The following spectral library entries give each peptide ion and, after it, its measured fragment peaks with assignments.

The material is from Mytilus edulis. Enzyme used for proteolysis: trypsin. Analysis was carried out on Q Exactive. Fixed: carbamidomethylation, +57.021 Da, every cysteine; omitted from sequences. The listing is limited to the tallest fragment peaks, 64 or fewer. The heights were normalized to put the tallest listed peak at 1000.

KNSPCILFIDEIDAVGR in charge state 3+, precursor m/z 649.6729
	136.076 = 77
	158.092 = 81 = y1-NH3
	159.091 = 92
	175.119 = 172 = y1
	197.128 = 62
	201.123 = 111 = int. ID-CO
	215.113 = 90 = y2-NH3
	215.137 = 113
	217.081 = 113 = int. DE-CO
	229.118 = 115 = int. ID
	232.139 = 132 = y2
	233.164 = 181 = int. LF-CO
	245.076 = 216 = int. DE
	258.090 = 104 = int. PC
	261.159 = 99 = int. LF
	272.171 = 67
	300.155 = 87 = int. IDA
	330.173 = 63 = b3
	331.208 = 117 = y3
	340.149 = 54 = int. IDE-H2O
	350.674 = 65 = b6^2
	358.159 = 129 = int. IDE
	371.174 = 168 = int. PCI
	376.187 = 71 = int. FID
	402.245 = 644 = y4
	424.721 = 55
	425.224 = 56
	426.221 = 72
	444.257 = 65
	458.203 = 52 = int. SPCI
	477.242 = 98
	484.261 = 84 = int. PCIL
	496.250 = 68
	517.272 = 728 = y5
	537.240 = 58
	587.260 = 276 = b5
	626.397 = 200
	630.355 = 462 = y6
	665.320 = 75
	672.354 = 116
	683.318 = 64 = b6-NH3
	700.344 = 454 = b6
	741.389 = 98 = y7-H2O
	757.441 = 148
	759.398 = 422 = y7
	778.406 = 55
	785.441 = 75
	796.403 = 71 = b7-NH3
	802.448 = 54
	813.427 = 411 = b7
	819.401 = 69
	848.427 = 65
	856.421 = 59 = y8-H2O
	857.408 = 62
	874.425 = 1000 = y8
	886.480 = 156
	932.505 = 57 = a8
	943.466 = 56 = b8-NH3
	960.498 = 304 = b8
	987.511 = 421 = y9
	1056.582 = 145
	1134.576 = 292 = y10
	1247.655 = 58 = y11
	1317.654 = 59 = b11
Confidence in the match: very high, 99%

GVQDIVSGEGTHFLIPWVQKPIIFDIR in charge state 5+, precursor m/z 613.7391
	211.143 = 41 = int. IP
	226.081 = 45
	227.065 = 53
	227.175 = 48 = int. LI
	228.133 = 84 = int. VQ
	229.117 = 75 = int. DI
	239.149 = 104
	240.133 = 115
	244.092 = 203 = int. QD
	256.143 = 98 = int. PW-CO
	284.138 = 236 = int. PW
	286.137 = 24
	288.202 = 790 = y2
	339.201 = 24
	340.148 = 24
	357.174 = 54 = int. QDI
	383.207 = 83 = int. PWV
	400.182 = 180 = b4
	400.232 = 27
	403.229 = 74 = y3
	468.244 = 50
	485.269 = 62 = a5
	503.730 = 50
	504.628 = 55 = y12^3
	511.265 = 63 = int. PWVQ
	513.267 = 118 = b5
	550.296 = 191 = y4
	569.230 = 25
	577.261 = 51
	629.266 = 45
	633.804 = 40
	639.358 = 71 = int. PWVQK
	663.379 = 137 = y5
	664.391 = 29
	716.300 = 109
	717.294 = 26
	742.352 = 24
	756.435 = 136 = y12^2
	756.938 = 153 = y12^2 13C
	776.459 = 56 = y6
	796.433 = 37
	801.391 = 24
	815.364 = 61
	818.450 = 51 = y21^3
	819.103 = 35
	829.380 = 187
	849.497 = 45
	851.487 = 24
	855.439 = 55
	873.517 = 1000 = y7
	928.447 = 107
	942.460 = 241 = b10
	999.507 = 42
	1001.615 = 189 = y8
	1041.538 = 112
	1042.526 = 82
	1129.674 = 134 = y9
	1224.680 = 61
	1225.659 = 50
	1228.741 = 49 = y10
	1229.737 = 67 = y10 13C
	1269.625 = 42
	1512.878 = 46
	1553.800 = 24 = b15
Confidence in the match: very high, 99%